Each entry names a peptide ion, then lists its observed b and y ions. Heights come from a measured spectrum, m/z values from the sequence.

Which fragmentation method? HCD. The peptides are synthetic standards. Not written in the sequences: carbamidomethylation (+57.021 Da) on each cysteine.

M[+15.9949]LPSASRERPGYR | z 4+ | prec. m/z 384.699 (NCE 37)
175.119 66 y1
246.632 8 y4++
261.127 6 b2
311.839 4 y7+++
324.682 21 y5++
338.182 4 y2
364.528 8 y9+++
389.204 9 y6++
393.539 39 y10+++
395.204 13 y3
425.890 100 y11+++
467.254 29 y7++
492.257 85 y4
546.289 8 y9++
589.805 26 y10++
638.331 7 y11++

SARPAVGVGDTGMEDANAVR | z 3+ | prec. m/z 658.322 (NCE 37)
158.092 12 b3++
159.076 28 b2
175.119 58 y1
315.178 20 b3
320.182 13 b7++
345.224 18 y3
459.267 22 y4
483.267 20 b5
530.305 62 y5
582.336 14 b6
639.357 79 b7
645.331 69 y6
738.426 25 b8
774.374 100 y7
795.447 16 b9
905.415 33 y8
910.474 43 b10
962.436 51 y9
1063.484 13 y10
1068.543 25 b12

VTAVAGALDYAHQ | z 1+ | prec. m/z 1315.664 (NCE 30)
147.076 8 y1
272.160 11 b3
284.135 100 y2
355.172 30 y3
371.229 7 b4
442.266 14 b5
499.287 8 b6
518.236 44 y4
570.325 25 b7
633.263 33 y5
683.409 12 b8
746.347 25 y6
798.436 17 b9
817.384 10 y7
874.405 26 y8
945.442 27 y9
961.499 16 b10
1032.536 11 b11
1044.511 7 y10
1115.548 12 y11
1169.595 33 b12

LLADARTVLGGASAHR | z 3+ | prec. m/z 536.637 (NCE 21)
227.175 18 b2
298.213 2 b3
299.656 1 y6++
328.167 5 y7++
383.215 1 y3
384.709 5 y8++
420.751 7 b8++
470.247 4 y4
477.293 5 b9++
534.314 1 b11++
541.284 1 y5
598.336 11 y12++
655.327 14 y7
655.850 12 y13++
691.368 100 y14++
747.910 10 y15++
768.411 4 y8
840.494 8 b8
953.578 2 b9
1138.658 1 b12

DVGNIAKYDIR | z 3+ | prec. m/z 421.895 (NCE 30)
175.119 23 y1
215.103 20 b2
272.124 1 b3
288.203 67 y2
347.698 12 y5++
383.216 20 y6++
403.230 23 y3
439.758 18 y7++
496.780 10 y8++
499.251 1 b5
525.291 100 y9++
566.293 82 y4
574.825 3 y10++
694.388 66 y5
765.425 100 y6
878.509 14 y7

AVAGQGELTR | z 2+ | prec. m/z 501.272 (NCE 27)
171.113 61 b2
175.119 3 y1
242.150 13 b3
276.167 5 y2
299.171 4 b4
352.190 8 y6++
380.701 4 y7++
389.251 7 y3
416.220 21 y8++
427.230 3 b5
465.754 6 y9++
484.251 1 b6
518.293 5 y4
575.315 41 y5
613.294 1 b7
703.373 11 y6
726.378 1 b8
760.395 44 y7
827.426 1 b9
831.432 100 y8
930.500 1 y9

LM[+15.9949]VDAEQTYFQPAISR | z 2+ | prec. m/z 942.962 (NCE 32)
175.119 9 y1
261.127 62 b2
262.151 25 y2
360.195 11 b3
375.235 7 y3
446.272 5 y4
475.222 13 b4
491.261 1 y8++
543.325 100 y5
546.259 6 b5
671.383 28 y6
675.302 7 b6
803.360 3 b7
818.452 36 y7
904.408 3 b8
981.515 37 y8
1067.471 2 b9
1082.563 43 y9
1210.621 40 y10
1214.540 1 b10
1339.664 29 y11
1410.701 19 y12
1525.728 26 y13
1624.797 23 y14